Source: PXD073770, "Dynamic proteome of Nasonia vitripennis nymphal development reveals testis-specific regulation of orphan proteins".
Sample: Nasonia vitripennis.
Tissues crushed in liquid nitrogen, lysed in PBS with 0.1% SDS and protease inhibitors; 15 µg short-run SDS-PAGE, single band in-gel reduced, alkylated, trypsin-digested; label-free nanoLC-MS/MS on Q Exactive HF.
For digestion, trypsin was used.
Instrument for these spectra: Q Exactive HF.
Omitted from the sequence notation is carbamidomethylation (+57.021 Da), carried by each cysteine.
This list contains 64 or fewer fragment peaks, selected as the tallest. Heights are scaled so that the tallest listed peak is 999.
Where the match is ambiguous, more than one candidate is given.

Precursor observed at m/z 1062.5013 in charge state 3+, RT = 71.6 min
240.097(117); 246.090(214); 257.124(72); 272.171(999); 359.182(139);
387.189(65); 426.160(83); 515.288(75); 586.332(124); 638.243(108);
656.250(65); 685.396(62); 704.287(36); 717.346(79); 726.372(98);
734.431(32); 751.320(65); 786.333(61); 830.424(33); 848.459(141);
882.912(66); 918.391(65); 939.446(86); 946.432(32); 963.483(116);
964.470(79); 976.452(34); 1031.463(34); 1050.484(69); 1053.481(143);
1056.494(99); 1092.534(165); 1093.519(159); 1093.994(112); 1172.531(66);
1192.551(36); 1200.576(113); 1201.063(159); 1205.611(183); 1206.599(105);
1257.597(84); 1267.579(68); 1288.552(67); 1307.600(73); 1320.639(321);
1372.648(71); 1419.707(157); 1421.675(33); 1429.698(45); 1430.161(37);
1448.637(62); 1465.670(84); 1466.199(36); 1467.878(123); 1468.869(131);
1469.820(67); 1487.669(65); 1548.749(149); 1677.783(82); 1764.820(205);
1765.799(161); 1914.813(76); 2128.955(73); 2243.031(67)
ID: QQADETITISFNVNHTVDTESEPEIDPR (very likely, 90%)
Mods: none | Formula: C134H209N37O53 | Precursor error: +0.8 ppm | Protein match: Complement component 1 Q subcomponent-binding protein, mitochondrial (100117685, A0A7M7LUB5) | Species: Nasonia vitripennis | Precursor neutral mass: 3184.482 Da | Order not shown by the fragments: D4-I7, T8-I9, S10-F11, N12-H15, T16-D18, T19-E22, P23-D26, P27-R28
Fragment assignments: 240.097 [b2-NH3], 257.124 [b2], 272.171 [y2], 426.160 [b4-NH3], 656.250 [b6-NH3], 726.372 [y6], 976.452 [y17^2], 1053.481 [y9-H2O], 1056.494 [parent-H2O^3], 1093.519 [y19^2], 1172.531 [y10], 1200.576 [y21^2], 1429.698 [y25^2], 1448.637 [b26-H2O^2], 1487.669 [y13]